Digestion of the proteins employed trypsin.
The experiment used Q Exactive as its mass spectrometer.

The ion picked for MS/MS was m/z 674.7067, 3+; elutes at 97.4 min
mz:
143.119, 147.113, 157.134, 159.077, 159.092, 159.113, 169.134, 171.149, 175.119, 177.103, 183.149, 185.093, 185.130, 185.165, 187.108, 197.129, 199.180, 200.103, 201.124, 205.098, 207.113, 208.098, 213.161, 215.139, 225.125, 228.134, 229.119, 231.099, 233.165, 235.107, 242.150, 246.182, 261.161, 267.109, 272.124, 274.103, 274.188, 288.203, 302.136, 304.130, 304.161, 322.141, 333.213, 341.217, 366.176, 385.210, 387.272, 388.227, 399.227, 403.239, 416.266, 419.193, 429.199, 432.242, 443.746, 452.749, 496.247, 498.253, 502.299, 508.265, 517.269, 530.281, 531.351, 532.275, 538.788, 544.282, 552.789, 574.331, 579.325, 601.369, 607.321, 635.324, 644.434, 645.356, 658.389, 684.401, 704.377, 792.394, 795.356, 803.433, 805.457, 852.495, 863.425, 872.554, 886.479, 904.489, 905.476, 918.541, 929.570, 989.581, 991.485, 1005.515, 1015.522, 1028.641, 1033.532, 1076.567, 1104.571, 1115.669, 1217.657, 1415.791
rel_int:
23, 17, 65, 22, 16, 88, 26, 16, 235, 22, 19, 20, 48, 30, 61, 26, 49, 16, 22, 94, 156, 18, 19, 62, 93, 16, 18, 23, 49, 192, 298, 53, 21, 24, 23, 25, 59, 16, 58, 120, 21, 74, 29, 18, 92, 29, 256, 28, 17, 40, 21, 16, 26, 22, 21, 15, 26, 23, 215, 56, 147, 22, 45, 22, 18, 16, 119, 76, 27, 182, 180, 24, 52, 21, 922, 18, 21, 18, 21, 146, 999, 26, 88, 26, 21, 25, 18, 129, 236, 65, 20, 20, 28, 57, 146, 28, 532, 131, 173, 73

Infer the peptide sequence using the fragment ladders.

The neutral mass of the precursor (m/z 674.7067, 3+) is 2021.098 Da.

For the y series, read from the C-terminus and start from water plus a proton (19.018):
y1 175.119: +156.101 = R
y2 274.188: +99.069 = V
y3 387.272: +113.084 = L/I
y4 502.299: +115.027 = D
y5 601.369: +99.070 = V
y6 658.389: +57.020 = G
y7 805.457: +147.068 = F
y8 918.541: +113.084 = L/I
y9 989.581: +71.040 = A
y? 1415.791: +426.210 = a stretch that the mass alone does not identify
From the end of the y ladder to the whole peptide (MH+): 606.31 = a stretch that the mass alone does not identify

The b ladder begins at 1.007 (a proton) and is read from the N-terminus:
b2 242.150: +241.143 = a gap that may be L/I + Q (this step gives no order)
b3 341.217: +99.067 = V
b5 607.321: +266.104 = a gap that may be E + H (this step gives no order)
b6 704.377: +97.056 = P
b8 904.489: +200.112 = a gap that may be L/I + S, or T + V (this step gives no order)
b9 1033.532: +129.043 = E
b10 1104.571: +71.039 = A
b11 1217.657: +113.086 = L/I

Sequence with mass gaps: <241.143>V<266.104>P<200.112>EALFGVDLVR. Read L as L or I.

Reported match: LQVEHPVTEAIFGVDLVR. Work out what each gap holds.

The gap of 241.143 is LQ, calculated 241.143.
The gap of 266.104 is EH, calculated 266.102.
The gap of 200.112 is VT, calculated 200.116.
Peptide mass: 2021.095 Da (calculated).

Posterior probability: 0.99
Assignments: 157.134 (internal-AI-CO) | 169.134 (internal-PV-CO) | 175.119 (y1+) | 177.103 (internal-FG-CO) | 185.130 (internal-AI) | 185.165 (internal-LV-CO) | 197.129 (internal-PV) | 201.124 (internal-VT) | 205.098 (internal-FG) | 213.161 (internal-LV) | 225.125 (b2-NH3+) | 228.134 (internal-QV) | 229.119 (internal-VE) | 231.099 (internal-TE) | 233.165 (internal-IF-CO) | 242.150 (b2+) | 261.161 (internal-IF) | 267.109 (internal-EH) | 272.124 (internal-GVD) | 274.188 (y2+) | 302.136 (internal-TEA) | 304.161 (b5++) | 341.217 (b3+) | 366.176 (internal-VEH) | 385.210 (internal-GVDL) | 387.272 (y3+) | 419.193 (internal-FGVD) | 443.746 (b8-H2O++) | 452.749 (b8++) | 498.253 (internal-PVTEA) | 502.299 (y4+) | 508.265 (b9-H2O++) | 517.269 (b9++) | 552.789 (b10++) | 579.325 (a5+) | 601.369 (y5+) | 607.321 (b5+) | 658.389 (y6+) | 704.377 (b6+) | 805.457 (y7+) | 886.479 (b8-H2O+) | 904.489 (b8+) | 918.541 (y8+) | 989.581 (y9+) | 1015.522 (b9-H2O+) | 1033.532 (b9+) | 1104.571 (b10+) | 1217.657 (b11+) | 1415.791 (y13+)